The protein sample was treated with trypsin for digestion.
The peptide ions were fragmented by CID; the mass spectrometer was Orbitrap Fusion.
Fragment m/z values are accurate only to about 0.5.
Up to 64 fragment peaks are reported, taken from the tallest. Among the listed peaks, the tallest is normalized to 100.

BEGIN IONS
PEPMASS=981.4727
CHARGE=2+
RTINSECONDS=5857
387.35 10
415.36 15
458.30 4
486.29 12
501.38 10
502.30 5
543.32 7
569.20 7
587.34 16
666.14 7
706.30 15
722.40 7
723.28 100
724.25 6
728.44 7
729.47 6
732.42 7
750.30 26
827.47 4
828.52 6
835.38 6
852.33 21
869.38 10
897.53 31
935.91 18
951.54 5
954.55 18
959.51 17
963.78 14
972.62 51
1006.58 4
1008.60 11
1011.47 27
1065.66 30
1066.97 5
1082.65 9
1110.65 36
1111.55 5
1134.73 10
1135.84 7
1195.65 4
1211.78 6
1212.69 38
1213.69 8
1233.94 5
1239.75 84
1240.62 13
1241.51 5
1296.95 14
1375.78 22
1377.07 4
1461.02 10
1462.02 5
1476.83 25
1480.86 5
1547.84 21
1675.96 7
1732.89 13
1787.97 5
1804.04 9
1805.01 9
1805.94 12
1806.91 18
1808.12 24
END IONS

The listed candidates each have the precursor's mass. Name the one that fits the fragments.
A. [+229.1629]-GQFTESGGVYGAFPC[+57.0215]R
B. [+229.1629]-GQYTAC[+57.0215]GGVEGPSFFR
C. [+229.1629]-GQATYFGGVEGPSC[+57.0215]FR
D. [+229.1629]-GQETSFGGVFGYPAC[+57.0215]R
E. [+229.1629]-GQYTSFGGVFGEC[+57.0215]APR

Answer C: [+229.1629]-GQATYFGGVEGPSC[+57.0215]FR. Series b and y, matched ions: 4 for A, 6 for B, 24 for C, 9 for D and 5 for E.

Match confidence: firm
Ion assignments: y6 723.28, b10 1239.75, precursor-H2O++ 972.62, y11 1212.69, b9 1110.65, b6 897.53, y10 1065.66, b8 1011.47, b5 750.30, y13 1476.83, y12 or b12-H2O 1375.78, y7 852.33, y14 1547.84, b7 954.55, b4 587.34, b2 415.36, y6-NH3 706.30, b11 1296.95, b10 M+1 1240.62, b3 486.29, y9 1008.60, a6 869.38, a2 387.35, a9 1082.65, y11 M+1 1213.69, a5 722.40, y5 666.14, y15 1675.96, y4 569.20, b5-H2O 732.42, a10 1211.78, y6 M+1 724.25, y7-NH3 835.38, b13 1480.86, y8 951.54, b9 M+1 1111.55, b15 1787.97, y11-NH3 1195.65, a3 458.30